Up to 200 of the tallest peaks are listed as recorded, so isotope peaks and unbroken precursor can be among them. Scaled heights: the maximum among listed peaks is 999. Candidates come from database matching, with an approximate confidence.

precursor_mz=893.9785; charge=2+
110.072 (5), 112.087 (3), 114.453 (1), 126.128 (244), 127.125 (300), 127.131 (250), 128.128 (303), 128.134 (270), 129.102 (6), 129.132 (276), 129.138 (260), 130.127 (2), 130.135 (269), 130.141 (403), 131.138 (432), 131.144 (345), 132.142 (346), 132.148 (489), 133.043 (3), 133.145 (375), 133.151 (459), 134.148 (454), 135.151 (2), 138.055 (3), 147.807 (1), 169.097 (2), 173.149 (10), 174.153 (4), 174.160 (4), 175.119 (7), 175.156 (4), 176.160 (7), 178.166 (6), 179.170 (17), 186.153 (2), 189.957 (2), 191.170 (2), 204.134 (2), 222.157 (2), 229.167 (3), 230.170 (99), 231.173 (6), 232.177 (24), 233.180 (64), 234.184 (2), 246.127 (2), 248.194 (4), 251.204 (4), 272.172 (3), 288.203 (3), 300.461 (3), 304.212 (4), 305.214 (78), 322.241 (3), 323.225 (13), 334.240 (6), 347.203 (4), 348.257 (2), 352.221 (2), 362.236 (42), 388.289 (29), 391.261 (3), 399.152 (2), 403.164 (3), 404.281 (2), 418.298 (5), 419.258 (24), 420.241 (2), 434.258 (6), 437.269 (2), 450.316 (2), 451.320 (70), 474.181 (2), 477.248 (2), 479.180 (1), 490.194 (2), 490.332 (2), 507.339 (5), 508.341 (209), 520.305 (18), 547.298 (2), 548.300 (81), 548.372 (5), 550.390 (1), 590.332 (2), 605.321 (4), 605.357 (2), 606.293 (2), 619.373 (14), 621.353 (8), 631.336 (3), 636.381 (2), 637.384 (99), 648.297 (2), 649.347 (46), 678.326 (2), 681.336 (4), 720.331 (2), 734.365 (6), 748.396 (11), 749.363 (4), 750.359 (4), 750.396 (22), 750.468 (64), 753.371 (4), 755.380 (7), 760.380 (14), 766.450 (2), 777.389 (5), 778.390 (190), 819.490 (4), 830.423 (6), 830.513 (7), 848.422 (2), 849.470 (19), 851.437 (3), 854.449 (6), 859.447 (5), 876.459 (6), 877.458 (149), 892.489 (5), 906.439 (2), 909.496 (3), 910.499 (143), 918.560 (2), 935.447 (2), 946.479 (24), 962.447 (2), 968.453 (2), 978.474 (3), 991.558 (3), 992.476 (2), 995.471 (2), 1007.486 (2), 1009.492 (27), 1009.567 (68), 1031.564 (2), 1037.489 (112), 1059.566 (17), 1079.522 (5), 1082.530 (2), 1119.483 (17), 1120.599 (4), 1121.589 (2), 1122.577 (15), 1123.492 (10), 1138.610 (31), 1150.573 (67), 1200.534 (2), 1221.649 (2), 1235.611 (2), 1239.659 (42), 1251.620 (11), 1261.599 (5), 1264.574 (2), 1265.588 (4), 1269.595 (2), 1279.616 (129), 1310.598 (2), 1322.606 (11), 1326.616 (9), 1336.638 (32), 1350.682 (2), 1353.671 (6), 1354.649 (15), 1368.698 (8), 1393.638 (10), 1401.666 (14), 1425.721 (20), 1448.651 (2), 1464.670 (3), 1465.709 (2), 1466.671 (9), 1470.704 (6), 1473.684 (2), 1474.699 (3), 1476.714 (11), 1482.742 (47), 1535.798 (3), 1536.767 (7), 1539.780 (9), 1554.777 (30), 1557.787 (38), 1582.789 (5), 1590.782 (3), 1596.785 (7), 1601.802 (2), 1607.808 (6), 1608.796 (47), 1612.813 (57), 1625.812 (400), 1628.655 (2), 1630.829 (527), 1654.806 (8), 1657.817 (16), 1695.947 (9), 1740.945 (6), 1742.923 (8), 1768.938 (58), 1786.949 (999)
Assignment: [TMTpro]-GGETEVC[Carbamidomethyl]LEGK[TMTpro]
Probability correct: 99%
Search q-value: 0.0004
Source protein: Activator of 90 kDa heat shock protein ATPase homolog 1 (AHSA1, A0A9F2QZ96)
Position in protein: 297-307
Neutral mass: 1785.942 Da
Order not fixed by the main ion series: none
Marked peaks: 451.32 (y1), 508.34 (y2), 637.38 (y3), 750.47 (y4), 910.50 (y5), 1009.57 (y6), 1138.61 (y7), 1239.66 (y8), 1368.70 (y9), 1425.72 (y10), 362.24 (b1), 419.26 (b2), 548.30 (b3), 649.35 (b4), 778.39 (b5), 877.46 (b6), 1037.49 (b7), 1150.57 (b8), 1279.62 (b9), 1336.64 (b10), 490.33 (y2-H2O), 619.37 (y3-H2O), 991.56 (y6-H2O), 1120.60 (y7-H2O), 1121.59 (y7-NH3), 1221.65 (y8-H2O), 1350.68 (y9-H2O), 631.34 (b4-H2O), 760.38 (b5-H2O), 859.45 (b6-H2O), 1261.60 (b9-H2O), 334.24 (a1), 391.26 (a2), 520.31 (a3), 621.35 (a4), 750.40 (a5), 1009.49 (a7), 1122.58 (a8), 1251.62 (a9), 1786.95 (parent), 403.16 (int. C[Carbamidomethyl]LE), 490.19 (int. TEVC[Carbamidomethyl]), 133.04 (immonium C(cam)), 305.21 (cleaved tag), 126.13 (reporter), 127.13 (reporter), 127.13 (reporter), 128.13 (reporter), 128.13 (reporter), 129.13 (reporter), 129.14 (reporter), 130.13 (reporter), 130.14 (reporter), 130.14 (reporter), 131.14 (reporter), 131.14 (reporter), 132.14 (reporter), 132.15 (reporter), 133.15 (reporter), 133.15 (reporter), 134.15 (reporter), 135.15 (reporter)

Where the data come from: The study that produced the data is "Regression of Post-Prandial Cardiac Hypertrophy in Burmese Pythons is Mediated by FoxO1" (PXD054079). Material from Python bivittatus was analysed. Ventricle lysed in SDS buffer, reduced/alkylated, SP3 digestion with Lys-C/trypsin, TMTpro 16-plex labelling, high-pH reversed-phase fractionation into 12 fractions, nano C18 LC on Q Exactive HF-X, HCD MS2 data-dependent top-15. Conditions of this sample: material: heart ventricle tissue; mixed: pooled feeding timepoints (TMT multiplex). Proteolytic enzyme: trypsin. The data come from Q Exactive HF-X. Processing: isotope clusters collapsed and converted to charge 1; other peaks left as measured.